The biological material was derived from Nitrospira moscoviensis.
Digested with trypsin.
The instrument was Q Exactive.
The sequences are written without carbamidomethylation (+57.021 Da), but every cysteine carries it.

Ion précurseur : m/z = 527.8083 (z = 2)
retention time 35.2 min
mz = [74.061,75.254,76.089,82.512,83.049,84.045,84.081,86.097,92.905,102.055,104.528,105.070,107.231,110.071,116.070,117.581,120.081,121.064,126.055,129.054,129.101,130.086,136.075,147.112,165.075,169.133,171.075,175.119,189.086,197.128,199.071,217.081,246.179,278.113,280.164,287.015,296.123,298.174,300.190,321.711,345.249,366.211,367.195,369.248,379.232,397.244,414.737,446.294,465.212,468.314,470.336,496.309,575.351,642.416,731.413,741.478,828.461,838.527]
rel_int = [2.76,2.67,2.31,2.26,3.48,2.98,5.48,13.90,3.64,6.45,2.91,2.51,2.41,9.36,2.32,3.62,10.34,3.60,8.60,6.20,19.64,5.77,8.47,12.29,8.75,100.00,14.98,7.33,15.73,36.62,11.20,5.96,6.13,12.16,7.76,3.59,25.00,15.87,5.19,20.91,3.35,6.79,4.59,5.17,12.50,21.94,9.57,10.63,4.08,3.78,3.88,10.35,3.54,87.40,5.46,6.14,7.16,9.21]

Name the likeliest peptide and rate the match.
ESPVPVTVVK - high

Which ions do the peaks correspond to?
y6 = 642.416 | b3-H2O = 296.123 | int(VPVT) = 397.244 | y6++ = 321.711 | y1-H2O = 129.101 | int(PVT) = 298.174 | a2 = 189.086 | y1 = 147.112 | b2-H2O = 199.071 | y4 = 446.294 | int(PVTVV) = 496.309 | y8 = 838.527 | int(PVT-H2O) = 280.164 | a1 = 102.055 | y7 = 741.478 | y2 = 246.179 | b2 = 217.081 | y1-NH3 = 130.086 | Imm-K-NH3 = 84.081 | int(VTV) = 300.190 | y3 = 345.249 | Imm-E-H2O = 84.045 | Imm-T = 74.061